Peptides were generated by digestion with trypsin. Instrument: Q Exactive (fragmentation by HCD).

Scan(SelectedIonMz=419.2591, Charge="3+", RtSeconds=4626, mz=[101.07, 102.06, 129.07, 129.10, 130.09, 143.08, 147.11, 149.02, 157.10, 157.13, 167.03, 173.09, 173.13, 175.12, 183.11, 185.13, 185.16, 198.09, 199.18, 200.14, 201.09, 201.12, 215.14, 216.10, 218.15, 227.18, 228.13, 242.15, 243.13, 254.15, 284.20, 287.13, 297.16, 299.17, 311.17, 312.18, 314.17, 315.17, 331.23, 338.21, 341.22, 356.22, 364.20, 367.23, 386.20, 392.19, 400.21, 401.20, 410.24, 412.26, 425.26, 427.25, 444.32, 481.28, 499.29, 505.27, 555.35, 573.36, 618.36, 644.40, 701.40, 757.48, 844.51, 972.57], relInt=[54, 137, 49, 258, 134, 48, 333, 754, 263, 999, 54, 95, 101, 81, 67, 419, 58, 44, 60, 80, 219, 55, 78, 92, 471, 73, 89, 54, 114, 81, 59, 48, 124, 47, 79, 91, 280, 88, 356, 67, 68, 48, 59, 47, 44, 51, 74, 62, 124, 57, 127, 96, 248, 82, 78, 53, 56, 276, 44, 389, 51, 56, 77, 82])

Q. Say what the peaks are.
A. 147.11 -> y1, 218.15 -> y2, 331.23 -> y3, 444.32 -> y4, 573.36 -> y5, 644.40 -> y6, 757.48 -> y7, 844.51 -> y8, 972.57 -> y10, 185.13 -> b2, 284.20 -> b3, 341.22 -> b4, 412.26 -> b5, 499.29 -> b6, 129.10 -> y1-H2O, 130.09 -> y1-NH3, 200.14 -> y2-H2O, 201.12 -> y2-NH3, 555.35 -> y5-H2O, 481.28 -> b6-H2O, 157.13 -> a2, 101.07 -> internal GA-CO, 129.07 -> internal GA, 157.10 -> internal VG, 173.09 -> internal AE-CO, 198.09 -> internal GAS-H2O, 199.18 -> internal IL-CO, 201.09 -> internal AE, 215.14 -> internal EI-CO, 216.10 -> internal GAS, 227.18 -> internal IL, 228.13 -> internal VGA, 243.13 -> internal EI, 314.17 -> internal LAE, 338.21 -> internal EIL-H2O, 356.22 -> internal EIL, 401.20 -> internal SLAE, 427.25 -> internal LAEI, 102.06 -> imm. E

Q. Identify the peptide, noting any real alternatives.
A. AIVGASLAEILAK
ID confidence: 99%
Runners-up: none close

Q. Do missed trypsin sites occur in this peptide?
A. There are none.

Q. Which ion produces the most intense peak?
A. The ion at m/z 157.13 is a2, corresponding to the first 2 residues (AI), charge 1+, minus CO.